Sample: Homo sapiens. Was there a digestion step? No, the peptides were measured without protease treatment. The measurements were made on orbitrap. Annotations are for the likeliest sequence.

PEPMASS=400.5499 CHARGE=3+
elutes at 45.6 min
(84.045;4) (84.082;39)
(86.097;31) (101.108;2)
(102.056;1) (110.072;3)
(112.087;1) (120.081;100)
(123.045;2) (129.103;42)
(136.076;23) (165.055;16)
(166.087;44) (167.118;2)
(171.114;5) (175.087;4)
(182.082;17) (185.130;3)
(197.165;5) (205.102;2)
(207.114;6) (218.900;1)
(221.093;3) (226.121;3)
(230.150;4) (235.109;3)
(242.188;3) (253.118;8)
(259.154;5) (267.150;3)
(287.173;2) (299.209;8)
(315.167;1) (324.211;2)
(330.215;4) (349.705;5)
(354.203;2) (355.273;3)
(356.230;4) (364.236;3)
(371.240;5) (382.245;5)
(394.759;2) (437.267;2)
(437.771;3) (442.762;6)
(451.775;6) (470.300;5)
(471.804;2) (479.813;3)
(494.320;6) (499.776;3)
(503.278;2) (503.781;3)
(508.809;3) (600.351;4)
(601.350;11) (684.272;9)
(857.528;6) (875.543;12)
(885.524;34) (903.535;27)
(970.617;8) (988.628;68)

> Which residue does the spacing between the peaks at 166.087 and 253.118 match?
They sit 87.031 apart, and that matches serine (S) (residue mass 87.032).

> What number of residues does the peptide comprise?
The peptide is 10 residues long.

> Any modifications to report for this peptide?
Yes. Modification(s): oxidation on M6.

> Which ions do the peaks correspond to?
y1 = 166.087 | y2 = 253.118 | b2 = 242.188 | b3 = 355.273 | b4 = 470.300 | y2-H2O = 235.109 | a1 = 101.108 | Imm-K-NH3 = 84.082 | Imm-L/I = 86.097 | Imm-F = 120.081

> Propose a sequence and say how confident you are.
KLLDKM[+15.9949]TTSF (99%)

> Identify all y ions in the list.
y1 and y2.

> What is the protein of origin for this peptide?
Large ribosomal subunit protein bL35m (MRPL35, Q9NZE8), residues 156 to 165.

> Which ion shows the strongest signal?
At m/z 120.081: Imm-F, corresponding to the immonium ion of phenylalanine.

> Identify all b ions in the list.
b2, b3 and b4.